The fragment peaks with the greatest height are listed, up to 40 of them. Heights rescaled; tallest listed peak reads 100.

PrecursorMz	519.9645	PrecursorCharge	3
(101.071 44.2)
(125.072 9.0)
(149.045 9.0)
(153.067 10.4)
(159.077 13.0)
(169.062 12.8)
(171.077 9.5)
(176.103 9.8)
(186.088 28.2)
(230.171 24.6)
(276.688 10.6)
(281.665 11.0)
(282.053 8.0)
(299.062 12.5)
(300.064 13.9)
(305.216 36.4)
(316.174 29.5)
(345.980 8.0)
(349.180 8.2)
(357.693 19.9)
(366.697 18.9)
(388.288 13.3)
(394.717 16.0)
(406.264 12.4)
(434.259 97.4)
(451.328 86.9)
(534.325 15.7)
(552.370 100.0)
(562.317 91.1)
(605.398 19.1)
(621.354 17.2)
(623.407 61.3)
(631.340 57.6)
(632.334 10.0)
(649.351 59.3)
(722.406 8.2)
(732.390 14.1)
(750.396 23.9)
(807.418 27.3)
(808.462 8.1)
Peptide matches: {"[TMTpro]-EQSTGQATK[TMTpro]": "high, 99%"}
Chemical formula: C53[13C]14H114N14[15N]4O23
Precursor mass error: +3.9 ppm
Cleavages seen: 7 of 8
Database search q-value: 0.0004
From protein: Copine-6 (Cpne6, Q9Z140)
Location: 426-434
Neutral mass: 1556.872 Da
Order taken from the database: T8-K9
Ion assignments:
(101.071 44.2) [immonium Q]
(125.072 9.0) [unknown]
(149.045 9.0) [unknown]
(153.067 10.4) [unknown]
(159.077 13.0) [int TG]
(169.062 12.8) [unknown]
(171.077 9.5) [unknown]
(176.103 9.8) [unknown]
(186.088 28.2) [int GQ]
(230.171 24.6) [unknown]
(276.688 10.6) [y2²⁺]
(281.665 11.0) [unknown]
(282.053 8.0) [unknown]
(299.062 12.5) [unknown]
(300.064 13.9) [unknown]
(305.216 36.4) [whole tag]
(316.174 29.5) [unknown]
(345.980 8.0) [unknown]
(349.180 8.2) [unknown]
(357.693 19.9) [unknown]
(366.697 18.9) [unknown]
(388.288 13.3) [unknown]
(394.717 16.0) [unknown]
(406.264 12.4) [a1]
(434.259 97.4) [b1]
(451.328 86.9) [unknown]
(534.325 15.7) [a2]
(552.370 100.0) [y2]
(562.317 91.1) [b2]
(605.398 19.1) [y3-H2O]
(621.354 17.2) [a3]
(623.407 61.3) [y3]
(631.340 57.6) [b3-H2O]
(632.334 10.0) [unknown]
(649.351 59.3) [b3]
(722.406 8.2) [a4]
(732.390 14.1) [b4-H2O]
(750.396 23.9) [b4]
(807.418 27.3) [b5]
(808.462 8.1) [unknown]

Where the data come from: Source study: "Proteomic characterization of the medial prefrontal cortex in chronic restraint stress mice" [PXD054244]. The sample was sourced from Mus musculus. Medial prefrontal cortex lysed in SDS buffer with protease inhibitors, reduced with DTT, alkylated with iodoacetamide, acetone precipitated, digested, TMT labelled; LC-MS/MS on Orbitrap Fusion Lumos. Recorded for this sample: material: medial prefrontal cortex. Digestion was done with trypsin. Spectra were acquired on Orbitrap Fusion Lumos.